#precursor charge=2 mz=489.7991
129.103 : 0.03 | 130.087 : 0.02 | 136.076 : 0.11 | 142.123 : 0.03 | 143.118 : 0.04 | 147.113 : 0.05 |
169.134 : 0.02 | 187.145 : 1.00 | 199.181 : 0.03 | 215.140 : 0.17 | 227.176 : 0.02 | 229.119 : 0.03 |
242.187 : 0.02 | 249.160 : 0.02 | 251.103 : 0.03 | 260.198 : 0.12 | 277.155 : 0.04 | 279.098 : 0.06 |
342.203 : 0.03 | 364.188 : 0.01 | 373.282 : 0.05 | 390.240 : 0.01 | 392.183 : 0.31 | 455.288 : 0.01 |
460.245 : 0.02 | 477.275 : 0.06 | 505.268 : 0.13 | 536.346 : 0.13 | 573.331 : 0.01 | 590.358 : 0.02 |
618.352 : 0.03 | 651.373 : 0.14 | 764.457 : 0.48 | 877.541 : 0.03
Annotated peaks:
147.113: y1 +K
260.198: y2 +I
373.282: y3 +L
536.346: y4 +Y
651.373: y5 +D
764.457: y6 +L
877.541: y7 +L
215.140: b2 +TL
129.103: y1-H2O
130.087: y1-NH3
242.187: y2-H2O
187.145: a2
199.181: int LL-CO
227.176: int LL
229.119: int LD
249.160: int YL-CO
251.103: int DY-CO
277.155: int YL
279.098: int DY
342.203: int LLD
390.240: int YLI
392.183: int LDY
505.268: int LLDY
136.076: imm(Y)
Matches:
1. TLLDYLIK	tentative
2. TLLDYLLK	tentative
I/L variants: identical fragment masses.
Observed mass: 977.584 Da

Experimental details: Sample source (organism): Homo sapiens. Tandem mass spectra were obtained by HCD.